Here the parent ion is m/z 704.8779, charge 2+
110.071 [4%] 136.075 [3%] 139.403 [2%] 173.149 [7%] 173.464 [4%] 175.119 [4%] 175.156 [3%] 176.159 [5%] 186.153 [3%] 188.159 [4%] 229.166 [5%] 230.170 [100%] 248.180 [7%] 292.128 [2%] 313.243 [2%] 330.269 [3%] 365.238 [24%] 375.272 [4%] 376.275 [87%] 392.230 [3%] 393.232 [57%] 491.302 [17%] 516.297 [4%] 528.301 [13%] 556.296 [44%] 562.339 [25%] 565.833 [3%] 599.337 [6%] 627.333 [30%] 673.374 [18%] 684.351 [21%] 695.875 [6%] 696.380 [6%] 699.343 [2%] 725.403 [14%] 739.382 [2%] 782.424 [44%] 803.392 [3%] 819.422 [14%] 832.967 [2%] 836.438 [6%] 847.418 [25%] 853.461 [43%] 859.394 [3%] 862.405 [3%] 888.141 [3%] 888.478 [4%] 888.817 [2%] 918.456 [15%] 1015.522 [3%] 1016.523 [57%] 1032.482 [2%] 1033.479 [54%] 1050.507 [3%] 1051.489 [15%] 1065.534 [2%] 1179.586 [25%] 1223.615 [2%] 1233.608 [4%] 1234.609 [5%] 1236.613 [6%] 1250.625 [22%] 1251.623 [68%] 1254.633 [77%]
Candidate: [TMT6plex]-YYAGYADK[TMT6plex], 99%
Chemical formula: C61[13C]8H99N11[15N]2O18
Theoretical neutral mass: 1407.7440 Da
Intensity explained: 68%
Organism: Chaetomium thermophilum
Fragment matches:
110.071 [4%][none] 136.075 [3%][Imm-Y] 139.403 [2%][none] 173.149 [7%][none] 173.464 [4%][none] 175.119 [4%][none] 175.156 [3%][none] 176.159 [5%][none] 186.153 [3%][none] 188.159 [4%][none] 229.166 [5%][none] 230.170 [100%][intact tag] 248.180 [7%][none] 292.128 [2%][int YAG] 313.243 [2%][none] 330.269 [3%][none] 365.238 [24%][a1] 375.272 [4%][none] 376.275 [87%][y1] 392.230 [3%][none] 393.232 [57%][b1] 491.302 [17%][y2] 516.297 [4%][none] 528.301 [13%][a2] 556.296 [44%][b2] 562.339 [25%][y3] 565.833 [3%][none] 599.337 [6%][a3] 627.333 [30%][b3] 673.374 [18%][none] 684.351 [21%][b4] 695.875 [6%][parent-H2O^2+] 696.380 [6%][parent-H2O^2+ 13C] 699.343 [2%][none] 725.403 [14%][y4] 739.382 [2%][none] 782.424 [44%][y5] 803.392 [3%][none] 819.422 [14%][a5] 832.967 [2%][none] 836.438 [6%][y6-NH3] 847.418 [25%][b5] 853.461 [43%][y6] 859.394 [3%][none] 862.405 [3%][none] 888.141 [3%][none] 888.478 [4%][none] 888.817 [2%][none] 918.456 [15%][b6] 1015.522 [3%][none] 1016.523 [57%][y7] 1032.482 [2%][none] 1033.479 [54%][b7] 1050.507 [3%][none] 1051.489 [15%][none] 1065.534 [2%][none] 1179.586 [25%][none] 1223.615 [2%][none] 1233.608 [4%][none] 1234.609 [5%][none] 1236.613 [6%][none] 1250.625 [22%][none] 1251.623 [68%][none] 1254.633 [77%][none]

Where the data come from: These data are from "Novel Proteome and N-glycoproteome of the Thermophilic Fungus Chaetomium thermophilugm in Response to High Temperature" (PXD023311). Species of origin: Thermochaetoides thermophila. Sample conditions: strain: CGMCC 3.17990; material: mycelium; medium: CCM medium; time: 3 days growth; temperature: 30, 50 and 55 °C mixed in one TMT set; fraction: 4. Peptides were produced with trypsin as the protease. Spectra were acquired by HCD fragmentation; the instrument was Q Exactive Plus.